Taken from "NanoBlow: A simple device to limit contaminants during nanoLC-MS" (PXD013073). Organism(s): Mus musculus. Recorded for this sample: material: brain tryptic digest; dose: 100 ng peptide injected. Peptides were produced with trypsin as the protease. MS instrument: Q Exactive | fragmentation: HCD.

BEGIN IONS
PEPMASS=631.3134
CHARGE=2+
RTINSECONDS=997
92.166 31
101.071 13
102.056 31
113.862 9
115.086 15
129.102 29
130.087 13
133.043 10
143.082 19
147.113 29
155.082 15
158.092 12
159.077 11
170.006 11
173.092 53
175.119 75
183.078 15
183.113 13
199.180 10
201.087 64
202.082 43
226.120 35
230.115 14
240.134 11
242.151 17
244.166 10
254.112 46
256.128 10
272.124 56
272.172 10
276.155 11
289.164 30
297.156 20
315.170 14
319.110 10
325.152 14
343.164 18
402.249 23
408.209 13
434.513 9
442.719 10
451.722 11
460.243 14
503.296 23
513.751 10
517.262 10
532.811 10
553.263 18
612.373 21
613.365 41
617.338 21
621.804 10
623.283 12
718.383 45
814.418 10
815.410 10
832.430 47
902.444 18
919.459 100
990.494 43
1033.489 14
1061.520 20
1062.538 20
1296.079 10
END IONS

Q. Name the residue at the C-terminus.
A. Arginine, symbol R.

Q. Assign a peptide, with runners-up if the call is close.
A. EAAASNTNTLNR (firm)

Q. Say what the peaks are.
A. 102.056 -> a1, 115.086 -> internal AA-28, 143.082 -> internal AA, 158.092 -> y1-17, 159.077 -> internal AS, 173.092 -> a2, 175.119 -> y1, 183.078 -> b2-18, 201.087 -> b2, 202.082 -> internal SN, 230.115 -> internal AAS, 254.112 -> b3-18, 272.124 -> b3, 289.164 -> y2, 325.152 -> b4-18, 343.164 -> b4, 402.249 -> y3, 408.209 -> y7-17(2+), 451.722 -> y8-17(2+), 503.296 -> y4, 617.338 -> y5, 718.383 -> y6, 814.418 -> y7-18, 815.410 -> y7-17, 832.430 -> y7, 902.444 -> y8-17, 919.459 -> y8, 990.494 -> y9, 1061.520 -> y10

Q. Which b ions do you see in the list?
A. b2, b3 and b4.

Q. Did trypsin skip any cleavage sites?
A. No missed sites.

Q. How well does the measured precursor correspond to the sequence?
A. The m/z calculates to 631.3102, so the error is +5.1 ppm.